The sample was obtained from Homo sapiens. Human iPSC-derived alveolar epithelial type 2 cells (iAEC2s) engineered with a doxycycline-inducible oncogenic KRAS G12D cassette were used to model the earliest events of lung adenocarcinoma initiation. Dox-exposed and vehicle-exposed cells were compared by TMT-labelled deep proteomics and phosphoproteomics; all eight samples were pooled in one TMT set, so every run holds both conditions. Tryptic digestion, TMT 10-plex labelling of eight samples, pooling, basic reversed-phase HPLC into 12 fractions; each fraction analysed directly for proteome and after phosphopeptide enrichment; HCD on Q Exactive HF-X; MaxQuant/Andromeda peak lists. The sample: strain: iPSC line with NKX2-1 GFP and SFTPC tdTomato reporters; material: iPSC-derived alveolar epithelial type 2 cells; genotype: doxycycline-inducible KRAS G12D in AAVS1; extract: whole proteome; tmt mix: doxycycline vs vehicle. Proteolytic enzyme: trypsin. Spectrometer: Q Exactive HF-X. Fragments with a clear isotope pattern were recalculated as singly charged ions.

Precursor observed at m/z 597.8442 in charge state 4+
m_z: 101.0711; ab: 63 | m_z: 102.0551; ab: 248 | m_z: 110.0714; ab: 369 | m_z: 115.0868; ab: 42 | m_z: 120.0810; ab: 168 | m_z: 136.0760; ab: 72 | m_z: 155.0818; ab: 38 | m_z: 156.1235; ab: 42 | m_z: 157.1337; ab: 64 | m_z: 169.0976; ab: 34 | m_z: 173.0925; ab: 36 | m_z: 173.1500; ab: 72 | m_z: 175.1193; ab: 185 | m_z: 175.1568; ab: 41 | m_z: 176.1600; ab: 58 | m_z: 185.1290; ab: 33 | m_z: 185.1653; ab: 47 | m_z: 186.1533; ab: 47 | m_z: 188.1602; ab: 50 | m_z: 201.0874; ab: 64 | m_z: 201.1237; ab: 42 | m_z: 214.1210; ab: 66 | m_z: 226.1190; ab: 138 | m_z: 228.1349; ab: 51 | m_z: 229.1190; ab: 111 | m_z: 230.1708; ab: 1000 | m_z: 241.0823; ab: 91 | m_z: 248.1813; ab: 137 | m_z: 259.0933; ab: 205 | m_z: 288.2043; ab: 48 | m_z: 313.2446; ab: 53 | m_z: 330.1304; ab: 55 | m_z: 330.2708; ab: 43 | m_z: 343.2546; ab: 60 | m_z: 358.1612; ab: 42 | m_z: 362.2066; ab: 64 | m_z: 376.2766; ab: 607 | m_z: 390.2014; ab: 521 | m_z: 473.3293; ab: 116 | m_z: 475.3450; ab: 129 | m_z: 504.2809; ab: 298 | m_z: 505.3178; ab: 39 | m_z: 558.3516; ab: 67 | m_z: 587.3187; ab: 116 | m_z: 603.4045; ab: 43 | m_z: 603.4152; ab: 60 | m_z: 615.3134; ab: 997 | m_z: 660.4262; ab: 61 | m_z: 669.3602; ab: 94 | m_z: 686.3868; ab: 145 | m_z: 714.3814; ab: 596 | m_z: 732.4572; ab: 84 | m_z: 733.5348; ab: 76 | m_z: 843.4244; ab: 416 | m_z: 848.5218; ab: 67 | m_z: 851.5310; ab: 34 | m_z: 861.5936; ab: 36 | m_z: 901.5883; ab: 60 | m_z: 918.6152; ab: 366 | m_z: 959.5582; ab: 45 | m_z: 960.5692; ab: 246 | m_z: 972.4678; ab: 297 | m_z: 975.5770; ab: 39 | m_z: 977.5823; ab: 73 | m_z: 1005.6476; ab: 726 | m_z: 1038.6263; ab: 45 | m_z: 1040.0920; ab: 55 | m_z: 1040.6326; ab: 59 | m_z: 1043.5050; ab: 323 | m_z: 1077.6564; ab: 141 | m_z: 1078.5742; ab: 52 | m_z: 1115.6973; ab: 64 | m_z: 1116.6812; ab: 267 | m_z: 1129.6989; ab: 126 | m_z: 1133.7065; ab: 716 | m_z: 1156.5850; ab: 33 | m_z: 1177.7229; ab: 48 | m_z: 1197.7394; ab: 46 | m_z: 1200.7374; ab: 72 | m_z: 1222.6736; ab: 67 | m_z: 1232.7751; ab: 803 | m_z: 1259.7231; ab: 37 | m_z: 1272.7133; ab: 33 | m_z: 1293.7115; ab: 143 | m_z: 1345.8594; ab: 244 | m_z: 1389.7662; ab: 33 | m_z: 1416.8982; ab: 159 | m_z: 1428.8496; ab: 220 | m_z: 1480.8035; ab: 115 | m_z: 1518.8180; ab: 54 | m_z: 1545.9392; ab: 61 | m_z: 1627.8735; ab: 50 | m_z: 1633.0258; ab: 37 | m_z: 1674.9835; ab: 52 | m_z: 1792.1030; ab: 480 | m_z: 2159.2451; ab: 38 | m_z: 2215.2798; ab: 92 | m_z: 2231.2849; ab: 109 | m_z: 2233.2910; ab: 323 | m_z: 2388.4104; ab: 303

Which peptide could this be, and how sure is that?
1) (+229.16)-C(+57.02)PQVEEAIVQSGQK(+229.16)K(+229.16) | 99%

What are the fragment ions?
101.0711 (imm Q); 102.0551 (imm E); 157.1337 (internal AI-CO); 173.0925 (internal EA-CO); 185.1290 (internal AI); 201.0874 (internal EA); 201.1237 (internal VE-CO); 226.1190 (internal PQ); 228.1349 (internal QV); 229.1190 (internal VE); 230.1708 (whole tag); 241.0823 (internal EE-H2O); 259.0933 (internal EE); 330.1304 (internal EEA); 358.1612 (internal VEE); 362.2066 (a1); 376.2766 (y1); 390.2014 (b1); 558.3516 (y6-H2O++); 587.3187 (a3); 615.3134 (b3); 686.3868 (a4); 714.3814 (b4); 733.5348 (y2); 843.4244 (b5); 861.5936 (y3); 901.5883 (y4-NH3); 918.6152 (y4); 972.4678 (b6); 1005.6476 (y5); 1043.5050 (b7); 1115.6973 (y6-H2O); 1116.6812 (y6-NH3); 1133.7065 (y6); 1156.5850 (b8); 1232.7751 (y7); 1345.8594 (y8); 1416.8982 (y9); 1545.9392 (y10); 1674.9835 (y11)

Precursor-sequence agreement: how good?
Theory gives m/z 597.8436; the error is then +1.1 ppm.

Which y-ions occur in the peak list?
y1, y2, y3, y4, y5, y6, y7, y8, y9, y10 and y11.